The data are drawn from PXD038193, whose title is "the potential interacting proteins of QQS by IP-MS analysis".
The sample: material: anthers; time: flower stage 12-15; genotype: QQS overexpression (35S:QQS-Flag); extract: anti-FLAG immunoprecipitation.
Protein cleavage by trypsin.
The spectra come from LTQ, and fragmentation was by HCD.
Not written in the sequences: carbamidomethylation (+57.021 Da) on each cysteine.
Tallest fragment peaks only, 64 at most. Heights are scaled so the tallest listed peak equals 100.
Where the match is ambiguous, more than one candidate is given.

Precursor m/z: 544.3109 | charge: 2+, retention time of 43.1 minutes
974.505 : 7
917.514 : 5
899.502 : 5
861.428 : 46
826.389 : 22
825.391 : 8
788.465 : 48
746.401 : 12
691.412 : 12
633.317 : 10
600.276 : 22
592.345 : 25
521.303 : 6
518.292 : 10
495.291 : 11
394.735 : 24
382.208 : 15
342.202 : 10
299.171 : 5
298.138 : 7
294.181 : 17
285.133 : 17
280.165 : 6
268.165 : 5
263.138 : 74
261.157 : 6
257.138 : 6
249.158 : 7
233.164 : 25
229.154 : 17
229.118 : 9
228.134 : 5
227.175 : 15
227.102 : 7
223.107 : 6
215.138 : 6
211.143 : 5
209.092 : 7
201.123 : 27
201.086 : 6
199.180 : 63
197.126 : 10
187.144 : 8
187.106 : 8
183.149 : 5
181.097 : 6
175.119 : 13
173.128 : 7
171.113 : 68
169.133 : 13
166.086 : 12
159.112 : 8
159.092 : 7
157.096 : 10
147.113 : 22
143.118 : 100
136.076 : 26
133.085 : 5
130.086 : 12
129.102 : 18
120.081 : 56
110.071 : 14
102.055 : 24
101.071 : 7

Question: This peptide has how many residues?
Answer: The peptide has 10 residues.

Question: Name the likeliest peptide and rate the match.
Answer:
1. GLEPVANIFK	very strong

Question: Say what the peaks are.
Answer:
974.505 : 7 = ?
917.514 : 5 = y8
899.502 : 5 = y8-H2O
861.428 : 46 = ?
826.389 : 22 = ?
825.391 : 8 = ?
788.465 : 48 = y7
746.401 : 12 = ?
691.412 : 12 = y6
633.317 : 10 = ?
600.276 : 22 = ?
592.345 : 25 = y5
521.303 : 6 = y4
518.292 : 10 = ?
495.291 : 11 = internal-PVANI
394.735 : 24 = y7²⁺
382.208 : 15 = internal-PVAN
342.202 : 10 = ?
299.171 : 5 = internal-ANI
298.138 : 7 = ?
294.181 : 17 = y2
285.133 : 17 = ?
280.165 : 6 = ?
268.165 : 5 = internal-PVA
263.138 : 74 = ?
261.157 : 6 = ?
257.138 : 6 = ?
249.158 : 7 = ?
233.164 : 25 = ?
229.154 : 17 = ?
229.118 : 9 = ?
228.134 : 5 = ?
227.175 : 15 = ?
227.102 : 7 = ?
223.107 : 6 = ?
215.138 : 6 = ?
211.143 : 5 = ?
209.092 : 7 = ?
201.123 : 27 = ?
201.086 : 6 = ?
199.180 : 63 = ?
197.126 : 10 = ?
187.144 : 8 = ?
187.106 : 8 = ?
183.149 : 5 = ?
181.097 : 6 = ?
175.119 : 13 = ?
173.128 : 7 = ?
171.113 : 68 = b2
169.133 : 13 = ?
166.086 : 12 = ?
159.112 : 8 = ?
159.092 : 7 = ?
157.096 : 10 = ?
147.113 : 22 = y1
143.118 : 100 = a2
136.076 : 26 = ?
133.085 : 5 = ?
130.086 : 12 = y1-NH3
129.102 : 18 = y1-H2O
120.081 : 56 = immonium F
110.071 : 14 = ?
102.055 : 24 = immonium E
101.071 : 7 = ?

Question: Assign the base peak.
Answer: The signal at m/z 143.118 is annotated a2: the first 2 residues (GL), charge 1+, minus CO.